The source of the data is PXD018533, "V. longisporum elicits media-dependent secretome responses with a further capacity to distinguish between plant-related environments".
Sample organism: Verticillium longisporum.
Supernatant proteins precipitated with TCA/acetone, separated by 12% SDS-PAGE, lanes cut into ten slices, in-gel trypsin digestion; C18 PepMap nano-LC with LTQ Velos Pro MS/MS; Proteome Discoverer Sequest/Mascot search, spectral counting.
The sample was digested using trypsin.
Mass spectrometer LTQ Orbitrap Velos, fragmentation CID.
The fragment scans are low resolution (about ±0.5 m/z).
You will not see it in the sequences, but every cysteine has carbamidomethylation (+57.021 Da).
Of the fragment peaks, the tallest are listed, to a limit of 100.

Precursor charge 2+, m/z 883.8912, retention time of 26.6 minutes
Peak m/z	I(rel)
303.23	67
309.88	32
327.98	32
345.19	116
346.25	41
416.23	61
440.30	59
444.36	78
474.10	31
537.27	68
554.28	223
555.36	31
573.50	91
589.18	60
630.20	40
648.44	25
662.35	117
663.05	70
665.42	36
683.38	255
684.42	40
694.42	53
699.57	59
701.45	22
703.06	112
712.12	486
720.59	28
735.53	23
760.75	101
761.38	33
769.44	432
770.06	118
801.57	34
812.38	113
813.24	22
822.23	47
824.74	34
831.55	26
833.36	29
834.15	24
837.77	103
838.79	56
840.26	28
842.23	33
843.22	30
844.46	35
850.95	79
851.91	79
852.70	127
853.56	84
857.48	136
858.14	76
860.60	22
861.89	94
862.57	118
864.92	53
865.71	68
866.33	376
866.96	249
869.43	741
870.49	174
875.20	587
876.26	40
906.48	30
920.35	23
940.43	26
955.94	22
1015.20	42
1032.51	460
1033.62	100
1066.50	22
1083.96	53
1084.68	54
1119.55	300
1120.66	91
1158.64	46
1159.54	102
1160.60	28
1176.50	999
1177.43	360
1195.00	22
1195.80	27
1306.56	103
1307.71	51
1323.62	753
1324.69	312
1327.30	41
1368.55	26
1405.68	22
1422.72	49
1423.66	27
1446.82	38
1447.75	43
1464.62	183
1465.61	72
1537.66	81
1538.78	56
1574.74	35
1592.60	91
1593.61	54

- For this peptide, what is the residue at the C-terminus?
  R, that is, arginine.

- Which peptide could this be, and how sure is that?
  TQDVFGSYGEENHQR (firm)

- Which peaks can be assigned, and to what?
  - y2 +QR, 303.23
- y3 +H, 440.30
- y4 +N, 554.28
- y5 +E, 683.38
- y6 +E, 812.38
- y7 +G, 869.43
- y8 +Y, 1032.51
- y9 +S, 1119.55
- y10 +G, 1176.50
- y11 +F, 1323.62
- y11^2+, 662.35
- y12 +V, 1422.72
- y12^2+, 712.12
- y13 +D, 1537.66
- y13^2+, 769.44
- y14^2+ +Q, 833.36
- b3 +TQD, 345.19
- b4 +V, 444.36
- b6 +FG, 648.44
- b13, 1464.62
- b14 +Q, 1592.60
- y4-NH3, 537.27
- y5-H2O, 665.42
- y10-NH3, 1159.54
- y11-NH3, 1306.56
- y12-NH3, 1405.68
- y12-H2O^2+, 703.06
- b10-H2O, 1066.50
- b14-H2O, 1574.74
- a4, 416.23
- precursor-H2O^2+, 875.20
- y4 isotope, 555.36
- y5 isotope, 684.42
- y6 isotope, 813.24
- y7 isotope, 870.49
- y8 isotope, 1033.62
- y9 isotope, 1120.66
- y10-NH3 isotope, 1160.60
- y10 isotope, 1177.43
- y11-NH3 isotope, 1307.71
- y11 isotope, 1324.69
- y12 isotope, 1423.66
- b13 isotope, 1465.61
- y13 isotope, 1538.78
- b14 isotope, 1593.61

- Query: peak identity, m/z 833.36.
  m/z 833.36 = y14^2+; the last 14 residues (QDVFGSYGEENHQR), charge 2+.

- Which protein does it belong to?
  FAD-binding PCMH-type domain-containing protein (BN1723_013091, A0A0G4LNV3), residues 742 to 756; the same sequence is also encoded elsewhere (other genes: 1).

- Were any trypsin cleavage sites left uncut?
  Zero missed sites.